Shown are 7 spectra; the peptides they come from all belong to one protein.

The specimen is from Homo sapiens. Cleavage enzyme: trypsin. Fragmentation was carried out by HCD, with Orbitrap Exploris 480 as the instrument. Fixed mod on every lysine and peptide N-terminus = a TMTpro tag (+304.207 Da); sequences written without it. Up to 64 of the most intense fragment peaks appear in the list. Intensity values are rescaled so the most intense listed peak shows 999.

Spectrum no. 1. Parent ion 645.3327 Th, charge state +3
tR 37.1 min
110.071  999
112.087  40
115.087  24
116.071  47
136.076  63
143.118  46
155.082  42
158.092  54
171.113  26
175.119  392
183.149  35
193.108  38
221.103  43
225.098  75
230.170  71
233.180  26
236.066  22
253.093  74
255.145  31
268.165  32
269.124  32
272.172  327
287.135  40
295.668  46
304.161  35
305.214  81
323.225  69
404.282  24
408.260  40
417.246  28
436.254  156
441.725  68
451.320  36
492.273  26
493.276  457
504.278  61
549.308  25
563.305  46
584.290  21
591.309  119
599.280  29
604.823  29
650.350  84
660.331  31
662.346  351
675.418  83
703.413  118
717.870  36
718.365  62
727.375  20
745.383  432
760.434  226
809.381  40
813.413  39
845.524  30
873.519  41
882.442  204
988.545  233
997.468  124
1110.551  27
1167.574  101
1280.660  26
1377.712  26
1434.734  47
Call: MGPLGLDHM(+15.99)ASSIER (confidence 99%)
Peaks accounted for: 175.12 -> y1, 304.16 -> y2, 417.25 -> y3, 504.28 -> y4, 591.31 -> y5, 662.35 -> y6, 809.38 -> y7, 436.25 -> b1, 493.28 -> b2, 703.41 -> b4, 760.43 -> b5, 873.52 -> b6, 988.55 -> b7, 563.31 -> b8 2+, 158.09 -> y1-NH3, 287.14 -> y2-NH3, 745.38 -> y7-CH4SO, 882.44 -> y8-CH4SO, 997.47 -> y9-CH4SO, 1110.55 -> y10-CH4SO, 1167.57 -> y11-CH4SO, 1280.66 -> y12-CH4SO, 1377.71 -> y13-CH4SO, 1434.73 -> y14-CH4SO, 408.26 -> a1, 675.42 -> a4, 845.52 -> a6, 143.12 -> int. LG-CO, 155.08 -> int. GP, 171.11 -> int. LG, 225.10 -> int. DH-CO, 253.09 -> int. DH, 268.17 -> int. GPL, 110.07 -> immonium H, 112.09 -> immonium R-NH3, 305.21 -> intact tag

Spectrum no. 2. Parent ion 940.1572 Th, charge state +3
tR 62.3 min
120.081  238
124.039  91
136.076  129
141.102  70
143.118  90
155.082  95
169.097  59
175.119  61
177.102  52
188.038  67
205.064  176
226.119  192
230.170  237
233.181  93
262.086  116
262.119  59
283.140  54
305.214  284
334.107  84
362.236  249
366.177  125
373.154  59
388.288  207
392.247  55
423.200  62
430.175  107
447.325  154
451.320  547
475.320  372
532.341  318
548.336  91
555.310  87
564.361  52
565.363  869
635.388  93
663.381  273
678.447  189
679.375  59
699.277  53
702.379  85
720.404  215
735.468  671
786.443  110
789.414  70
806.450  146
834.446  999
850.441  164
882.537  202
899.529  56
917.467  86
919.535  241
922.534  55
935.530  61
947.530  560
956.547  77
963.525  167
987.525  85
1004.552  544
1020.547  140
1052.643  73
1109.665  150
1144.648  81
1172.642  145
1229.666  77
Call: GIGMGNIGPAGM(+15.99)GM(+15.99)EGIGFGINK (confidence 99%)
Peaks accounted for: 451.32 -> y1, 565.36 -> y2, 678.45 -> y3, 735.47 -> y4, 882.54 -> y5, 1052.64 -> y7, 1109.67 -> y8, 362.24 -> b1, 475.32 -> b2, 532.34 -> b3, 663.38 -> b4, 720.40 -> b5, 834.45 -> b6, 947.53 -> b7, 1004.55 -> b8, 1172.64 -> b10, 1229.67 -> b11, 548.34 -> y2-NH3, 922.53 -> y6-NH3, 987.53 -> b8-NH3, 447.33 -> a2, 635.39 -> a4, 806.45 -> a6, 919.54 -> a7, 1144.65 -> a10, 141.10 -> int. PA-CO, 155.08 -> int. GP, 169.10 -> int. PA, 205.06 -> int. GM(+15.99), 226.12 -> int. GPA, 262.09 -> int. GM(+15.99)G, 262.12 -> int. GFG, 283.14 -> int. GPAG, 334.11 -> int. GM(+15.99)E, 373.15 -> int. PAGM(+15.99), 430.18 -> int. PAGM(+15.99)G, 120.08 -> immonium F, 305.21 -> intact tag

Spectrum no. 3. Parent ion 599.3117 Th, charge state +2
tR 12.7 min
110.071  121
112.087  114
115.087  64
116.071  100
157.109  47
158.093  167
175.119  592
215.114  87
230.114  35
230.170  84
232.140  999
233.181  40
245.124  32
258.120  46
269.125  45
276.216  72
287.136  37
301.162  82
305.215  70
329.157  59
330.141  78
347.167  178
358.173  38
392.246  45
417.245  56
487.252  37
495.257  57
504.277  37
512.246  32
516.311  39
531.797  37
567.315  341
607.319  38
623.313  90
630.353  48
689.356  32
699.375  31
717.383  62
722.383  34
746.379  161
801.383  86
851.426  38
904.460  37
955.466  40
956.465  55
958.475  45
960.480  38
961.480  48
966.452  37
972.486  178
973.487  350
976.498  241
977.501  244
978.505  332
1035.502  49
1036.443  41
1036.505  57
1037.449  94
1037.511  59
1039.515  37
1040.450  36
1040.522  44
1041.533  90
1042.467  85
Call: M(+15.99)GANSLER (confidence 98%)
Peaks accounted for: 175.12 -> y1, 417.25 -> y3, 504.28 -> y4, 689.36 -> y6, 746.38 -> y7, 157.11 -> y1-H2O, 158.09 -> y1-NH3, 287.14 -> y2-NH3, 487.25 -> y4-NH3, 516.31 -> b3-CH4SO, 630.35 -> b4-CH4SO, 717.38 -> b5-CH4SO, 567.32 -> p-CH4SO 2+, 112.09 -> immonium R-NH3, 305.22 -> intact tag

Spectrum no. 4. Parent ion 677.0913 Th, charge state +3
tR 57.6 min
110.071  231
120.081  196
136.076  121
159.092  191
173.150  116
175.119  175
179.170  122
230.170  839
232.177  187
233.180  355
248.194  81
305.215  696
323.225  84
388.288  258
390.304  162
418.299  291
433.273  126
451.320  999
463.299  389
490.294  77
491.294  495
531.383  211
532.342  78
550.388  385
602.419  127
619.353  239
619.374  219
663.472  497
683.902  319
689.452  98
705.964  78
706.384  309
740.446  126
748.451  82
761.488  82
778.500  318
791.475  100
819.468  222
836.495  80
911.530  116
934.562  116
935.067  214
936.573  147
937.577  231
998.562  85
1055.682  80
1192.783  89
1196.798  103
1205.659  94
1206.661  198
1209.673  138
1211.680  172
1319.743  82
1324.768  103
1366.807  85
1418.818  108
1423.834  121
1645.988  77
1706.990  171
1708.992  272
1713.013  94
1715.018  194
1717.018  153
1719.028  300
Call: WQSLKDLVK (confidence 99%)
Peaks accounted for: 451.32 -> y1, 550.39 -> y2, 663.47 -> y3, 778.50 -> y4, 705.96 -> y7 2+, 491.29 -> b1, 619.35 -> b2, 706.38 -> b3, 819.47 -> b4, 1366.81 -> b6, 683.90 -> b6 2+, 740.45 -> b7 2+, 1192.78 -> y5-H2O, 463.30 -> a1, 791.48 -> a4, 748.45 -> int. SLKD, 761.49 -> int. QSLK, 159.09 -> immonium W, 305.22 -> intact tag

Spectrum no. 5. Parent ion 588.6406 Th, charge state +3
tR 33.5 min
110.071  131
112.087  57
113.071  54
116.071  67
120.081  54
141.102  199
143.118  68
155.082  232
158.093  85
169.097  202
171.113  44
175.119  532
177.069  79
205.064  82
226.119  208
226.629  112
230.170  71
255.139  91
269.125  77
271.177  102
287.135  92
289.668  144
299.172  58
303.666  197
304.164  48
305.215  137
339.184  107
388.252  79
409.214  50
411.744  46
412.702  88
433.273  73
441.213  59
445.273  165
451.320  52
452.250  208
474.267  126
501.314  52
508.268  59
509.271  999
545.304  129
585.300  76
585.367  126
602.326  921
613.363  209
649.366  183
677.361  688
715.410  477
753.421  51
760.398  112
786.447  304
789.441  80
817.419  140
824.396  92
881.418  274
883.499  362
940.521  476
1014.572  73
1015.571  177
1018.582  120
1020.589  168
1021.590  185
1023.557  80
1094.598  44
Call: M(+15.99)GPAM(+15.99)GPALGAGIER (confidence 99%)
Peaks accounted for: 175.12 -> y1, 304.16 -> y2, 474.27 -> y4, 545.30 -> y5, 602.33 -> y6, 715.41 -> y7, 786.45 -> y8, 883.50 -> y9, 940.52 -> y10, 452.25 -> b1, 509.27 -> b2, 677.36 -> b4, 824.40 -> b5, 881.42 -> b6, 158.09 -> y1-NH3, 287.14 -> y2-NH3, 585.30 -> y6-NH3, 1023.56 -> y11-CH4SO, 1094.60 -> y12-CH4SO, 445.27 -> b2-CH4SO, 613.36 -> b4-CH4SO, 760.40 -> b5-CH4SO, 817.42 -> b6-CH4SO, 649.37 -> a4, 141.10 -> int. PA-CO, 143.12 -> int. LG-CO, 155.08 -> int. GP, 169.10 -> int. PA, 171.11 -> int. LG, 177.07 -> int. M(+15.99)G-CO, 205.06 -> int. M(+15.99)G, 226.12 -> int. GPA, 299.17 -> int. LGAG, 112.09 -> immonium R-NH3, 305.22 -> intact tag

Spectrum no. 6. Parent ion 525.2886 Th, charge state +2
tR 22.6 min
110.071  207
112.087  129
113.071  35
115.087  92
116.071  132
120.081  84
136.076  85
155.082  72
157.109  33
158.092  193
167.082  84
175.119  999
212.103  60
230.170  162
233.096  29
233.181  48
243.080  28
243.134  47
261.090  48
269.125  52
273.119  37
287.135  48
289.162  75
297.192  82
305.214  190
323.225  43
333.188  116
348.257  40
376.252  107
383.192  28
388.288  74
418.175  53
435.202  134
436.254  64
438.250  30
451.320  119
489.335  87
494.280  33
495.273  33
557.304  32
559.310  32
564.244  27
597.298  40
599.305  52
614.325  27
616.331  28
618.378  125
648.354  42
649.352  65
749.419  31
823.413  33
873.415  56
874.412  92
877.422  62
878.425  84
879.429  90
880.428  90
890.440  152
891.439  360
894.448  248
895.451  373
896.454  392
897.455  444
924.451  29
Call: MGPGIDR (confidence 95%)
Peaks accounted for: 175.12 -> y1, 557.30 -> y5, 614.33 -> y6, 436.25 -> b1, 157.11 -> y1-H2O, 158.09 -> y1-NH3, 273.12 -> y2-NH3, 597.30 -> y6-NH3, 112.09 -> immonium R-NH3, 305.21 -> intact tag

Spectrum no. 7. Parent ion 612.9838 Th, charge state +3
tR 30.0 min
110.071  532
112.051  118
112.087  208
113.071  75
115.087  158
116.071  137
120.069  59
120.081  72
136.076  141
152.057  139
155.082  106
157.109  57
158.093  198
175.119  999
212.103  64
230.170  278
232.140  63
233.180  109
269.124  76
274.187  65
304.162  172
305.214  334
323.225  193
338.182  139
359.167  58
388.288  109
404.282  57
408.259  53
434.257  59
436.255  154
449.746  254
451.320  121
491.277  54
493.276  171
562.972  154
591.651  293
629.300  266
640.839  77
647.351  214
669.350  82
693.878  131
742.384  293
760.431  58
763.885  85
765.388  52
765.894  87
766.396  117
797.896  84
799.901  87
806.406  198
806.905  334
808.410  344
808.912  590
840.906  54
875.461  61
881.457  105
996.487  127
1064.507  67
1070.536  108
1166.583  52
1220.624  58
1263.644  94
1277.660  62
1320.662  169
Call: MGPGIDRLGGAGM(+15.99)ER (confidence 99%)
Peaks accounted for: 175.12 -> y1, 304.16 -> y2, 436.26 -> b1, 493.28 -> b2, 647.35 -> b4, 760.43 -> b5, 875.46 -> b6, 693.88 -> b12 2+, 157.11 -> y1-H2O, 158.09 -> y1-NH3, 629.30 -> y7-CH4SO, 742.38 -> y8-CH4SO, 408.26 -> a1, 591.65 -> p-CH4SO 3+, 212.10 -> int. GPG, 112.09 -> immonium R-NH3, 305.21 -> intact tag

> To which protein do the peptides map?
Heterogeneous nuclear ribonucleoprotein M (HNRNPM, P52272).

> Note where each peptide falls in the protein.
WQSLKDLVK (84-92), GIGMGNIGPAGMGMEGIGFGINK (323-345), MGPGIDR (404-410), MGPGIDRLGGAGMER (404-418), MGPLGLDHMASSIER (457-471), MGANSLER (571-578), MGPAMGPALGAGIER (592-606).

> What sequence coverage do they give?
85 of the 730 residues, or 12%.